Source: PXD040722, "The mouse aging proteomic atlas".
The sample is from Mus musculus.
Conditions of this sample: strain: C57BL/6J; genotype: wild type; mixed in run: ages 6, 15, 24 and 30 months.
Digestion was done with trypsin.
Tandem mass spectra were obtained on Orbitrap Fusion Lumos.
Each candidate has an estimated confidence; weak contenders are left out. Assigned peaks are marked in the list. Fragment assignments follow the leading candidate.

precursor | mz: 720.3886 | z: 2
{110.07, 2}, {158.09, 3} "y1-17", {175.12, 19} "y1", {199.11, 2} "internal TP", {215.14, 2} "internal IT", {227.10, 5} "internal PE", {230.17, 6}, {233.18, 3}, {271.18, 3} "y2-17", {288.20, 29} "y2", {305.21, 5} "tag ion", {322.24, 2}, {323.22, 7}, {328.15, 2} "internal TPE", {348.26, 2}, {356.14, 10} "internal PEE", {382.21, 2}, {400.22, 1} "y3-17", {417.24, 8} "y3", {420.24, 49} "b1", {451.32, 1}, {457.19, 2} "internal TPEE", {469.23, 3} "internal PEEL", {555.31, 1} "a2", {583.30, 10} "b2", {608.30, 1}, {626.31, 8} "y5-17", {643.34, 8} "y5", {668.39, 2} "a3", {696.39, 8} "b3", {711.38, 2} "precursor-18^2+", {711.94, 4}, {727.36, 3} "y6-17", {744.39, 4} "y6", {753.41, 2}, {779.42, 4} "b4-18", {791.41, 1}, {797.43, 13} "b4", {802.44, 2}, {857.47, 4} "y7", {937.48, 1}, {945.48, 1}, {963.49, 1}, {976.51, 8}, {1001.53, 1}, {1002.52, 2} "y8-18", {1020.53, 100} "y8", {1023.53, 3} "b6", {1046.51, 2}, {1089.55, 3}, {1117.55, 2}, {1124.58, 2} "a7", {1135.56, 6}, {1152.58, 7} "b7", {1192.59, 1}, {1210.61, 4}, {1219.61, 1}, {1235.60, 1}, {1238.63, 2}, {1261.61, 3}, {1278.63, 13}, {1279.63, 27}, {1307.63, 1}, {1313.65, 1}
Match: [TMTpro]-N[Deamidated]YITPEELR
Confidence in the match: 99%
Lower-ranked matches: none
PTMs: a TMTpro tag on the N-terminus and deamidation on N1
Molecular formula: C58[13C]7H103N13[15N]2O21
Calculated monoisotopic mass: 1438.7629 Da
Explained intensity: 74%
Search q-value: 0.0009
Observed mass: 1438.763 Da
Order taken from the database: P5-E6